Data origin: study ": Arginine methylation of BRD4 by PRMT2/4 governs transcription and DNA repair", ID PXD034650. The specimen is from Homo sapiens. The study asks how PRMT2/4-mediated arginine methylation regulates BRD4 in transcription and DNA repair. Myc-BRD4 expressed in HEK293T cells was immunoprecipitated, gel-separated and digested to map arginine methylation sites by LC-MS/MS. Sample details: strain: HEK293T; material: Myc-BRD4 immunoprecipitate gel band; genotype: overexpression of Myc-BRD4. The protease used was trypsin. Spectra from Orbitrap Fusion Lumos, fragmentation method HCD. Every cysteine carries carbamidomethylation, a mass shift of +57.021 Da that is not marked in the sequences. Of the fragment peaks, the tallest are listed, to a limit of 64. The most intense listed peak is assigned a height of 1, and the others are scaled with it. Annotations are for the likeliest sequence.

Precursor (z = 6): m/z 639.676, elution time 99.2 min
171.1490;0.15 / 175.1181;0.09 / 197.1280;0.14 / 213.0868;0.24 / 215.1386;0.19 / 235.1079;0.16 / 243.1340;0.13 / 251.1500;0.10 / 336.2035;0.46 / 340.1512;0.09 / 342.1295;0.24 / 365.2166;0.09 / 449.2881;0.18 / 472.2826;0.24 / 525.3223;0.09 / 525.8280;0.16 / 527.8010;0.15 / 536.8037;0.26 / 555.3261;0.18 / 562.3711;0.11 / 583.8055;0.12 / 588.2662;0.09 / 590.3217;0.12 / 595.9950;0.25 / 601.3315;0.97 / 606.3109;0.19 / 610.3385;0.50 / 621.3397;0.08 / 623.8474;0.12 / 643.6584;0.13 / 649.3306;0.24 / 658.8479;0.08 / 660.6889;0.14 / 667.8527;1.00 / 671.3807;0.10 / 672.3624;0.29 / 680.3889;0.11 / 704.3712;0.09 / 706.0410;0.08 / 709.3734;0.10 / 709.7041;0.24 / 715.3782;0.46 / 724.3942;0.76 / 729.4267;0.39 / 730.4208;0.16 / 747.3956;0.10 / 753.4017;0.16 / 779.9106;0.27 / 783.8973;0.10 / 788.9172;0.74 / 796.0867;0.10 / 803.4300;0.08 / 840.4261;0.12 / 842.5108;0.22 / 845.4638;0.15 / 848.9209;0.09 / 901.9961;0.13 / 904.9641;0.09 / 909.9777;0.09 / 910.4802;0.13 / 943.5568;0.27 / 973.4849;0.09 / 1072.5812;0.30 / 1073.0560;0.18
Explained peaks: 175.1181 (y1 +R), 601.3315 (y5), 729.4267 (y6 +K), 365.2166 (y6 2+), 842.5108 (y7 +L), 943.5568 (y8 +T), 472.2826 (y8 2+), 536.8037 (y9 2+ +E), 610.3385 (y10 2+ +F), 667.8527 (y11 2+ +D), 724.3942 (y12 2+ +I), 788.9172 (y13 2+ +E), 845.4638 (y14 2+ +I), 909.9777 (y15 2+ +E), 583.8055 (y30 6+), 336.2035 (b3 +VVH), 449.2881 (b4 +I), 562.3711 (b5 +I), 623.8474 (b11 2+), 680.3889 (b12 2+ +L), 901.9961 (b16 2+), 672.3624 (b18 3+ +PD), 715.3782 (b19 3+ +E), 796.0867 (b21 3+ +IE), 527.8010 (y9-H2O 2+), 658.8479 (y11-H2O 2+), 779.9106 (y13-H2O 2+), 671.3807 (b12-H2O 2+), 171.1490 (a2), 197.1280 (int TL-H2O), 213.0868 (int PD), 215.1386 (int TL), 243.1340 (int EI), 251.1500 (int HI), 342.1295 (int PDE), 910.4802 (y15 2+ isotope)
Hits: {"VVHIIQSREPSLKNSNPDEIEIDFETLKPS(fo)TLR": "55%", "VVHIIQSREPSLKNSNPDEIEIDFETLKPST(fo)LR": "35%", "other": "10%"}
Too few site-determining ions to place the modification firmly.
Protein match: Bromodomain-containing protein 4 (BRD4, O60885)
Position in protein: 633-665
Organism: Homo sapiens